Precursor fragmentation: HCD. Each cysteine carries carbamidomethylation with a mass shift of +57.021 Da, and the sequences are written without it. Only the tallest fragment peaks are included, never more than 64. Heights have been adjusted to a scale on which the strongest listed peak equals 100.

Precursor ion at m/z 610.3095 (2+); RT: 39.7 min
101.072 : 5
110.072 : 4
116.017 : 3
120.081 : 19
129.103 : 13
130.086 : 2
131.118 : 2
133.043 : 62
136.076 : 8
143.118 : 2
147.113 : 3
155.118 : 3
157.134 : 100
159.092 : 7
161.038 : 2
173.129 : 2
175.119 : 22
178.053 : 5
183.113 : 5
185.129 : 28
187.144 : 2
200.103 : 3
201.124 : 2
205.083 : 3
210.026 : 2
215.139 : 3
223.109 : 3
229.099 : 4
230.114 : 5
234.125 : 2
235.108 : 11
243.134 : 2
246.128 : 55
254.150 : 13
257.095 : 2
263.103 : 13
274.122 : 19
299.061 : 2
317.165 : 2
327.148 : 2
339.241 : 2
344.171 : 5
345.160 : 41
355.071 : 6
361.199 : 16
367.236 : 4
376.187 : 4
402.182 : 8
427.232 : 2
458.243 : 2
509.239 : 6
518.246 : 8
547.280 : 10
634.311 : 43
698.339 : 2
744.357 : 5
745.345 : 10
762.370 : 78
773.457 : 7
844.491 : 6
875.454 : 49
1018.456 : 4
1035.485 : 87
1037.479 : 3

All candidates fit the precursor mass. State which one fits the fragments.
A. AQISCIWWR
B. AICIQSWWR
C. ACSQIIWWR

AICIQSWWR (B). Matched fragment ions of the b and y series: 4 for A, 11 for B and 4 for C.

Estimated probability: 99%
Assignments:
- y1, 175.119
- y2, 361.199
- y3, 547.280
- y4, 634.311
- y5, 762.370
- y6, 875.454
- y7, 1035.485
- y7 2+, 518.246
- b2, 185.129
- b3, 345.160
- b4, 458.243
- y2-NH3, 344.171
- y5-H2O, 744.357
- y5-NH3, 745.345
- y7-NH3, 1018.456
- y7-H2O 2+, 509.239
- b3-H2O, 327.148
- a2, 157.134
- a3, 317.165
- internal-IC-CO, 246.128
- internal-IC, 274.122
- internal-CIQ, 402.182
- Q immonium, 101.072
- C(cam) immonium, 133.043
- W immonium, 159.092